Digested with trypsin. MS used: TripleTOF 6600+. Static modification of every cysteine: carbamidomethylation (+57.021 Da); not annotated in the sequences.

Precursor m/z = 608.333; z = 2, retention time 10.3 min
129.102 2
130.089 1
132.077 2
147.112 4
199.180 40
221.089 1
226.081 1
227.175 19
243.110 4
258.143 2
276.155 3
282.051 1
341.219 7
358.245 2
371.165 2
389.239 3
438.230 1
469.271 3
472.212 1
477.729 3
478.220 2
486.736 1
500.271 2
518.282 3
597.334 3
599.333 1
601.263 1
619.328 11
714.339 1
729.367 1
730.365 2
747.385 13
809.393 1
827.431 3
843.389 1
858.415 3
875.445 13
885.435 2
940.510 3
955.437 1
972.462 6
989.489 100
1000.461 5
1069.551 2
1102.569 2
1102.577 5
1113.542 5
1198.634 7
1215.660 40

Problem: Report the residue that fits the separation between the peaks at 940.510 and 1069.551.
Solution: A gap of 129.041 fits glutamate (E), residue mass 129.043.

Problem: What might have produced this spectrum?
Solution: LINQQTELEK, secure

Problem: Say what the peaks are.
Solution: 147.112 y1, 276.155 y2, 389.239 y3, 518.282 y4, 619.328 y5, 747.385 y6, 875.445 y7, 438.230 y7^2+, 989.489 y8, 1102.577 y9, 227.175 b2, 341.219 b3, 597.334 b5, 827.431 b7, 940.510 b8, 1069.551 b9, 129.102 y1-18, 258.143 y2-18, 500.271 y4-18, 730.365 y6-17, 858.415 y7-17, 972.462 y8-17, 486.736 y8-17^2+, 199.180 a2, 1215.660 precursor, 243.110 int. NQ, 371.165 int. NQQ, 472.212 int. NQQT

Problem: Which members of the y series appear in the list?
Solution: y1, y2, y3, y4, y5, y6, y7, y8 and y9.

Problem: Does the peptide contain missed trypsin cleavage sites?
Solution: No missed sites.

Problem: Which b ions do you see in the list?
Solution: b2, b3, b5, b7, b8 and b9.